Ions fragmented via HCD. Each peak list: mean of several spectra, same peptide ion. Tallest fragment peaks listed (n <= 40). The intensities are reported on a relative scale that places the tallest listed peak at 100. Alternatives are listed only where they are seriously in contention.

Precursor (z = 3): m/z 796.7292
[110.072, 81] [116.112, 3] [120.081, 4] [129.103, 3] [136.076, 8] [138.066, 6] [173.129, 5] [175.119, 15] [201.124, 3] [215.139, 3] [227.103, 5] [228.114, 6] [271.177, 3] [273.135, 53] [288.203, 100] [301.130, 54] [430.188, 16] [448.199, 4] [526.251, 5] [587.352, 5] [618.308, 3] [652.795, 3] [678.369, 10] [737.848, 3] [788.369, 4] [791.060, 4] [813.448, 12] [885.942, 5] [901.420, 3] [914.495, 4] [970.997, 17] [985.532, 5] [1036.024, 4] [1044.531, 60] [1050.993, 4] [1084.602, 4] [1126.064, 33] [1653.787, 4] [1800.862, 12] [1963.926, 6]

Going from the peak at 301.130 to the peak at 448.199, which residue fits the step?
Gap of 147.069 observed, consistent with residue mass 147.068 for phenylalanine (F).

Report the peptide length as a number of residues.
20 residues.

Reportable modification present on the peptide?
No modification to report.

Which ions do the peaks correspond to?
H immonium 110.072, F immonium 120.081, Y immonium 136.076, y1 175.119, int. PE 227.103, y2-NH3 271.177, a2 273.135, y2 288.203, b2 301.130, b3-H2O 430.188, b3 448.199, int. PEIAD 526.251, y5 587.352, b5 618.308, b10++ 652.795, y12++ 678.369, b12++ 737.848, b13++ 788.369, precursor-NH3+++ 791.060, y7 813.448, y15++ 885.942, b15++ 901.420, y8 914.495, y17++ 970.997, y9 985.532, y18-NH3++ 1036.024, y18++ 1044.531, b18++ 1050.993, y10 1084.602, y19++ 1126.064

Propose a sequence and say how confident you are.
HYFGINWDRDVATPEIADIR (confidence 99%)

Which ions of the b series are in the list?
b2, b3, b5, b10, b12, b13, b15 and b18.